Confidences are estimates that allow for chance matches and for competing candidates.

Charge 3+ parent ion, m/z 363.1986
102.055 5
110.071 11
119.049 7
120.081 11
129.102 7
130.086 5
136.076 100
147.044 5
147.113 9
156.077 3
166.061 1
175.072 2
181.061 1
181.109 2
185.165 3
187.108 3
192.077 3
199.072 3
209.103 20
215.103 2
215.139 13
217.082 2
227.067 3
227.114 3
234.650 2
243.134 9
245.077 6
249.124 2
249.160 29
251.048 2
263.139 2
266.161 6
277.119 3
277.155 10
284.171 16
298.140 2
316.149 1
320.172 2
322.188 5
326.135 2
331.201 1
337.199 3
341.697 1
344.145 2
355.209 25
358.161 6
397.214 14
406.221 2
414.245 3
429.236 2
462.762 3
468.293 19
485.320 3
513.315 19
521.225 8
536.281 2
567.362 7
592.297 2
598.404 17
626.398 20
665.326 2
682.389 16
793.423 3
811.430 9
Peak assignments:
mz,ion
102.055,imm(E)
110.071,imm(H)
129.102,y1-H2O
130.086,y1-NH3
136.076,imm(Y)
147.113,y1
181.109,internal AH-CO
187.108,internal DV-CO
209.103,internal AH
215.103,internal DV
215.139,internal LE-CO
217.082,internal ED-CO
227.067,internal ED-H2O
234.650,y4 2+
243.134,internal LE
245.077,internal ED
249.160,a2
266.161,y2-H2O
277.155,b2
284.171,y2
322.188,internal IAH
326.135,internal EDV-H2O
337.199,y3-H2O
341.697,y6 2+
344.145,internal EDV
355.209,y3
358.161,internal LED
397.214,y7-H2O 2+
406.221,y7 2+
462.762,y8 2+
468.293,y4
521.225,b4
567.362,y5
682.389,y6
793.423,y7-H2O
811.430,y7
Peptide call: YLEDVIAHK, possible or YLEDVLAHK, possible
The I/L forms fit the peaks equally well.
Observed mass: 1086.574 Da

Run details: Sample conditions: organism: Phelipanche ramosa; material: seeds. The proteins had been digested by trypsin. Spectra were acquired by HCD fragmentation; the instrument was Orbitrap Exploris 240.